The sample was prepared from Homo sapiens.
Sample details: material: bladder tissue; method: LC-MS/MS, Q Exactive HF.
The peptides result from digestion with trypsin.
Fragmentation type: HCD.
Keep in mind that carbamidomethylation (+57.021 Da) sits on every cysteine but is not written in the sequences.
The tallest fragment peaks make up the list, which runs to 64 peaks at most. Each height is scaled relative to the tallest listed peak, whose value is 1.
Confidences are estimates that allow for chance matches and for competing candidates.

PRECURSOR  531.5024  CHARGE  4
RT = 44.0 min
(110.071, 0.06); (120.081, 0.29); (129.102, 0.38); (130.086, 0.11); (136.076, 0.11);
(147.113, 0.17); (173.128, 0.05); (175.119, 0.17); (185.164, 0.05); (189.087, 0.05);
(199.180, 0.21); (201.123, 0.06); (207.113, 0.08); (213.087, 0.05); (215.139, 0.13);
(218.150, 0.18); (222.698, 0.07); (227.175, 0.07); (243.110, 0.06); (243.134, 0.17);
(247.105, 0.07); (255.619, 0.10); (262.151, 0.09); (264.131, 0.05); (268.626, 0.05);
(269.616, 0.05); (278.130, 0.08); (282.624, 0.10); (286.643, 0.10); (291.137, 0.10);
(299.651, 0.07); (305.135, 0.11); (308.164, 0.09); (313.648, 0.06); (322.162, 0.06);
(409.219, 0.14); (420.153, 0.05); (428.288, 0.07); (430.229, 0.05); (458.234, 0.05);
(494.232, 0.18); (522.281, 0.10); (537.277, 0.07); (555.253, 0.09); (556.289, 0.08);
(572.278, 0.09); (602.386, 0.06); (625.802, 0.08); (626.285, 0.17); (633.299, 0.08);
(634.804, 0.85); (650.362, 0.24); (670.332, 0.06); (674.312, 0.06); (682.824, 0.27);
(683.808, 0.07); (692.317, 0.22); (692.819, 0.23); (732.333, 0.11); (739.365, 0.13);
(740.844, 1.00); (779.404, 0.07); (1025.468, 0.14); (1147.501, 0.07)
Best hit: SKNQNAPDSRPEENFFSR (confidence 98%)
Modified residues: none | Protein match: Regulator of nonsense transcripts 2 (UPF2, Q9HAU5) | Protein positions: 146-163 | Measured neutral mass: 2121.980 Da | Residues whose order the peaks leave open: S1-Q4, S9-R10, P11-E13
Peak annotations:
(110.071, 0.06) <unknown>; (120.081, 0.29) <imm F>; (129.102, 0.38) <unknown>; (130.086, 0.11) <unknown>; (136.076, 0.11) <unknown>;
(147.113, 0.17) <unknown>; (173.128, 0.05) <unknown>; (175.119, 0.17) <y1>; (185.164, 0.05) <unknown>; (189.087, 0.05) <unknown>;
(199.180, 0.21) <unknown>; (201.123, 0.06) <unknown>; (207.113, 0.08) <unknown>; (213.087, 0.05) <PD internal>; (215.139, 0.13) <unknown>;
(218.150, 0.18) <unknown>; (222.698, 0.07) <unknown>; (227.175, 0.07) <unknown>; (243.110, 0.06) <NQ internal>; (243.134, 0.17) <unknown>;
(247.105, 0.07) <unknown>; (255.619, 0.10) <unknown>; (262.151, 0.09) <y2>; (264.131, 0.05) <unknown>; (268.626, 0.05) <unknown>;
(269.616, 0.05) <unknown>; (278.130, 0.08) <b5-NH3^2>; (282.624, 0.10) <unknown>; (286.643, 0.10) <b5^2>; (291.137, 0.10) <unknown>;
(299.651, 0.07) <unknown>; (305.135, 0.11) <unknown>; (308.164, 0.09) <unknown>; (313.648, 0.06) <b6-NH3^2>; (322.162, 0.06) <b6^2>;
(409.219, 0.14) <y3>; (420.153, 0.05) <unknown>; (428.288, 0.07) <unknown>; (430.229, 0.05) <unknown>; (458.234, 0.05) <b4>;
(494.232, 0.18) <y12^3>; (522.281, 0.10) <unknown>; (537.277, 0.07) <unknown>; (555.253, 0.09) <b5-NH3>; (556.289, 0.08) <y4>;
(572.278, 0.09) <b5>; (602.386, 0.06) <unknown>; (625.802, 0.08) <y10-H2O^2>; (626.285, 0.17) <b6-NH3>; (633.299, 0.08) <unknown>;
(634.804, 0.85) <y10^2>; (650.362, 0.24) <unknown>; (670.332, 0.06) <y5>; (674.312, 0.06) <unknown>; (682.824, 0.27) <unknown>;
(683.808, 0.07) <y11-NH3^2>; (692.317, 0.22) <y11^2>; (692.819, 0.23) <y11^2 13C>; (732.333, 0.11) <y12-NH3^2>; (739.365, 0.13) <unknown>;
(740.844, 1.00) <y12^2>; (779.404, 0.07) <unknown>; (1025.468, 0.14) <y8>; (1147.501, 0.07) <unknown>